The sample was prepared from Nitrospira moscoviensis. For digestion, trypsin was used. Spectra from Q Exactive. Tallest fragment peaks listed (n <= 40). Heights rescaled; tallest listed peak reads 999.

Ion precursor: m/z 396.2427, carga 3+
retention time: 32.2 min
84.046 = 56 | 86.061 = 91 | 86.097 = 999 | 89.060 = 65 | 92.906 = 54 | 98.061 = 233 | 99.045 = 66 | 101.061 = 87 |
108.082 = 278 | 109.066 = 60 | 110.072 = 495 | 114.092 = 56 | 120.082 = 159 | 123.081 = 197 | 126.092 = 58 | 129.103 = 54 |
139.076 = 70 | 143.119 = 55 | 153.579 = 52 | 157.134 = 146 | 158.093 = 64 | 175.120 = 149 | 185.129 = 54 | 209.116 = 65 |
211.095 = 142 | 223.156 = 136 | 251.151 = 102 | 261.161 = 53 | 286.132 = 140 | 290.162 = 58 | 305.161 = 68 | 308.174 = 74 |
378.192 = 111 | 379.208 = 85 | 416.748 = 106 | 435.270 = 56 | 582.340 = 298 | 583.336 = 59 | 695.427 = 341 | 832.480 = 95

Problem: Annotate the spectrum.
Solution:
175.12 → y(1) +R
435.27 → y(3) +LF
582.34 → y(4) +F
695.43 → y(5) +L
832.48 → y(6) +H
416.75 → y(6)++
185.13 → b(2) +LA
158.09 → y(1)-NH3
305.16 → y(2)-NH3
157.13 → a(2)
223.16 → int(LH-CO)
251.15 → int(LH)
261.16 → int(LF)
308.17 → int(GLH)
379.21 → int(AGLH)
86.10 → imm. L/I
110.07 → imm. H
120.08 → imm. F

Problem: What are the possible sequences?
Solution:
  LAGLHLFLFR [99%]

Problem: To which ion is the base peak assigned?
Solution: m/z 86.097: imm. L/I, the immonium ion of leucine or isoleucine.

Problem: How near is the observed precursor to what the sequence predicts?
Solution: m/z calculated: 396.2414. Resulting error: +3.4 ppm.

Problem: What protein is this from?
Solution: Putative Quinol-cytochrome c reductase, cytochrome b subunit (NITMOv2_0735, A0A0K2G872), residues 214 to 223.